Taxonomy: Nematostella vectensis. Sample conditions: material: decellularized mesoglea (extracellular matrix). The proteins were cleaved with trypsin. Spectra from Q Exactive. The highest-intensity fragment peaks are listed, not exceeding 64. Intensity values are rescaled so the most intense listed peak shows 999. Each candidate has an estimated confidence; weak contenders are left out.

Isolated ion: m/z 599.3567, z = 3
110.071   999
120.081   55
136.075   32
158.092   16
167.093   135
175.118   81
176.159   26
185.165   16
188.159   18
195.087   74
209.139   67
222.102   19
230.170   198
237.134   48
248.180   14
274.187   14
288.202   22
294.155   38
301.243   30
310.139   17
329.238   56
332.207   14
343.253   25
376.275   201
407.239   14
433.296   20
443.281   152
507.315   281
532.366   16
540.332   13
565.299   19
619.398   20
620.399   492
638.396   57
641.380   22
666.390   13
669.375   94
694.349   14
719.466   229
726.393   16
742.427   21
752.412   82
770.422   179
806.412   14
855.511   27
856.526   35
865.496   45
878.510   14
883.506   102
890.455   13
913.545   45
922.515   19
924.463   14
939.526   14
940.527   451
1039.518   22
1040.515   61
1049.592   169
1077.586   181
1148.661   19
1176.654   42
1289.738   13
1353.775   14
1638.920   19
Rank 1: (+229.16)-VNPETLGHVIMK(+229.16) (prob. 0.99)
Elemental formula: C75[13C]8H140N18[15N]2O21S; Monoisotopic mass: 1795.0432 Da; Explained intensity: 87%; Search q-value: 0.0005; Species: Nematostella vectensis
Peak annotations:
H immonium	110.071
y3	620.399
b7	940.527
y2	507.315
y4	719.466
y1	376.275
whole tag	230.170
b8	1077.586
b5	770.422
a8	1049.592
b2	443.281
internal-GH-CO	167.093
b6	883.506
b4	669.375
b5-H2O	752.412
internal-GH	195.087
internal-HV-CO	209.139
b1	329.238
internal-HV	237.134
y6	913.545
b6-H2O	865.496
b9	1176.654
internal-GHV	294.155
y5	856.526
a1	301.243
a6	855.511
a4	641.380
a5	742.427
b7-H2O	922.515
a9	1148.661
y10	1353.775
internal-LGHV	407.239
b10	1289.738
b3	540.332